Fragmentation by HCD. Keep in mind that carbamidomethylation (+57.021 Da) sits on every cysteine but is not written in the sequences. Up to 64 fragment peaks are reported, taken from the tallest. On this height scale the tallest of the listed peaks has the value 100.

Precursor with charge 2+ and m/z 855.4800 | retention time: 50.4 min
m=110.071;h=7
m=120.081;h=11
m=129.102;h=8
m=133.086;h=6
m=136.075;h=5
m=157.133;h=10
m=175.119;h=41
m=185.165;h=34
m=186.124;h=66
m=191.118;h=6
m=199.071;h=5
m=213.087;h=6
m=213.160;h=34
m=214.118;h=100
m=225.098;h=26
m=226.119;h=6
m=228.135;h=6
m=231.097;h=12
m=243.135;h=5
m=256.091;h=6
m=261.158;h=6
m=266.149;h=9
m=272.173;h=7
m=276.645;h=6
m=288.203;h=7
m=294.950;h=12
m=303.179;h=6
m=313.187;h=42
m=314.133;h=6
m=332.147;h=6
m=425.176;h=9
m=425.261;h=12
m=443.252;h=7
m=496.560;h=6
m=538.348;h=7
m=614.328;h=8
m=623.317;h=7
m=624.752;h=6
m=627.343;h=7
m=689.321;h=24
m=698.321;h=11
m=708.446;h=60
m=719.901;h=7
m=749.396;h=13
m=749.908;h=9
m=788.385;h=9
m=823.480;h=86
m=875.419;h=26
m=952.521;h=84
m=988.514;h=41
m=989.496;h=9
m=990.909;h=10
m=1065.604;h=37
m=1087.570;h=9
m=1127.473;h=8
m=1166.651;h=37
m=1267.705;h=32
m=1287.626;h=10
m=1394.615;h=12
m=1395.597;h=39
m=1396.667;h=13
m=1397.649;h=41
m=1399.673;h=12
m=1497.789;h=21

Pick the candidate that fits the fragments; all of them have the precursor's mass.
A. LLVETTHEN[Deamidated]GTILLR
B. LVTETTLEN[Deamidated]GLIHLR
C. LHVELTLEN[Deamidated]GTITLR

Chosen: B (LVTETTLEN[Deamidated]GLIHLR). b and y ions that find a matching peak: 2 for A, 14 for B and 2 for C.

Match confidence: almost certain, 99%
Fragment ions:
imm. H	110.071
y1	175.119
a2	185.165
internal-TE-18	213.087
b2	213.160
internal-TE	231.097
internal-LE	243.135
y2	288.203
internal-TET-18	314.133
internal-TET	332.147
y3	425.261
b4	443.252
y4	538.348
y6	708.446
y13^2	749.396
y7	823.480
y8	952.521
y9	1065.604
y10	1166.651
y11	1267.705
y13	1497.789